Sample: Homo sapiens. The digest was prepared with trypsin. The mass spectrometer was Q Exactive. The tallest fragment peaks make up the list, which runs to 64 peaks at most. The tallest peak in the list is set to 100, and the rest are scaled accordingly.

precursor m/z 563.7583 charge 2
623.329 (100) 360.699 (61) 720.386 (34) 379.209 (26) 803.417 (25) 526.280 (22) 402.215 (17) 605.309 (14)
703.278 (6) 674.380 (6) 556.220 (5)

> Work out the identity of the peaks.
360.699 y6^2+, 379.209 y3, 402.215 y7-H3PO4^2+, 526.280 y4, 623.329 y5, 720.386 y6, 803.417 y7-H3PO4

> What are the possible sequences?
QPT(ph)PPFFGR
Posterior probability: 0.99

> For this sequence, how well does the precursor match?
m/z calculated: 563.7577. Resulting error: +1.1 ppm.

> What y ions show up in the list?
y3, y4, y5 and y6.